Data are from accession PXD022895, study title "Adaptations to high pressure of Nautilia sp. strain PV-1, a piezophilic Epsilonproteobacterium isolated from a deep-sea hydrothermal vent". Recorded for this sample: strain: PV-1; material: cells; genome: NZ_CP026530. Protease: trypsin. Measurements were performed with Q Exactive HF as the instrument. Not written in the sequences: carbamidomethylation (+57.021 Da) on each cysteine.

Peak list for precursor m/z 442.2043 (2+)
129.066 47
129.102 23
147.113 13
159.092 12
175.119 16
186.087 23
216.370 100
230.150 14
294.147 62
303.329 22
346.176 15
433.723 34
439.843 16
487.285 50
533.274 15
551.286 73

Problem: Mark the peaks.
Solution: 551.286 y5; 294.147 y2; 487.285 y5-CH4SO; 129.066 b2; 129.102 y1-H2O; 186.087 b3; 533.274 y5-H2O; 230.150 y2-CH4SO; 147.113 y1

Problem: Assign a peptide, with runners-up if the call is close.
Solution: AGGM[Oxidation]SAVM[Oxidation]K
P(correct): 0.99
Other candidates: nothing close

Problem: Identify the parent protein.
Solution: Dihydroxy-acid dehydratase (ilvD, B9L6Y0, Nautilia profundicola), residues 324 to 332.

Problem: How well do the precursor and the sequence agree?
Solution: Computed m/z 442.2042, giving +0.1 ppm error.

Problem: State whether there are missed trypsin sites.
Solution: Zero missed sites.